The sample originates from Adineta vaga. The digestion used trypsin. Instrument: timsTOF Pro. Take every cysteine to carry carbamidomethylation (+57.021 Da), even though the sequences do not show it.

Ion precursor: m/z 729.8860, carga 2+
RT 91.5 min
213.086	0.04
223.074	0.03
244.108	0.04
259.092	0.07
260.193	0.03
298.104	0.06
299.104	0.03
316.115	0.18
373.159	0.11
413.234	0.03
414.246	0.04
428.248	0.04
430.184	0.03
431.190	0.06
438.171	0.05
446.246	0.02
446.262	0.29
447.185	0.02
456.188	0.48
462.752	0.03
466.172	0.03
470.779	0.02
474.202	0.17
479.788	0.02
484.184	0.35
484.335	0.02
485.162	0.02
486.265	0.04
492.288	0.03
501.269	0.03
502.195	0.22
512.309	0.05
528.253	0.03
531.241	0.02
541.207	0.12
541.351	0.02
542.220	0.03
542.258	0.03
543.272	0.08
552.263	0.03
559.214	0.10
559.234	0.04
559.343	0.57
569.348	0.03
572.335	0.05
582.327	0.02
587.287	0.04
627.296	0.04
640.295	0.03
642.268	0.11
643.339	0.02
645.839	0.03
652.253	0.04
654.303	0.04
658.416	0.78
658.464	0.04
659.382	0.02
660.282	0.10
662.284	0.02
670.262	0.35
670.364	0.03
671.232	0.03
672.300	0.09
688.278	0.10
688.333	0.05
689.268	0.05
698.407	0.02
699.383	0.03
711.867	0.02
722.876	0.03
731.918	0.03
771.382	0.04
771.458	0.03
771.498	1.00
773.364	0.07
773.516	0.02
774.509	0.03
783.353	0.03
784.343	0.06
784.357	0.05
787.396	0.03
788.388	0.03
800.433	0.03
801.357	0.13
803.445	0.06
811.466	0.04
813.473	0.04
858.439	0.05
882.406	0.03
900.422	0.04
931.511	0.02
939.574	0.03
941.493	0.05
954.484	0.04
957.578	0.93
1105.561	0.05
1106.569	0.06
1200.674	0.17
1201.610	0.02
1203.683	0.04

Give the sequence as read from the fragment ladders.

The precursor at m/z 729.8860 with charge 2+ has a neutral mass of 1457.757 Da.

The y ladder begins at 19.018 (water plus a proton) and is read from the C-terminus:
y2 260.193: +241.175 = tentatively K + L/I, order unknown
y(n) 446.262: +186.069 = tentatively W, or A + D, or E + G, order unknown
y(n) 559.343: +113.081 = L/I
y(n) 658.416: +99.073 = V
y(n) 771.498: +113.082 = L/I
y(n) 957.578: +186.080 = W
y(n) 1200.674: +243.096 = tentatively D + Q, or E + N, or G + W, order unknown
Delta (MH+ - last y): 258.09 = a gap consistent with E + E

The b series is read from the N-terminus and starts from a proton (1.007):
b2 259.092: +258.085 = a gap consistent with E + E
b3 316.115: +57.023 = G
b4 502.195: +186.080 = W
b5 688.278: +186.083 = W
b6 801.357: +113.079 = L/I
b7 900.422: +99.065 = V

These steps get as far as {258.085}GWWLVL{186.069}{241.175}, leaving the gaps open. L stands for leucine or isoleucine, which have the same mass.

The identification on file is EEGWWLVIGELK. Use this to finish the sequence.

258.085 Da is EE, whose residues add up to 258.085.
186.069 Da is GE, whose residues add up to 186.064.
241.175 Da is LK, whose residues add up to 241.179.
Whole peptide: calculated 1457.755 Da, measured 1457.757.

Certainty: almost certain
Peak assignments:
y7 771.498
y8 957.578
y6 658.416
y5 559.343
b4-18 484.184
b5-18 670.262
y4 446.262
b4 502.195
b3 316.115
y10 1200.674
a4 474.202
b6 801.357
a5 660.282
b5 688.278
int(GWWL) 543.272
a6 773.364
b2 259.092
b3-18 298.104
y9(2+) 572.335
int(EGWW) 559.234
b7 900.422
int(GW) 244.108
y4-18 428.248
y8-18 939.574
b6-18 783.353
b7-18 882.406
y2 260.193
y8-17(2+) 470.779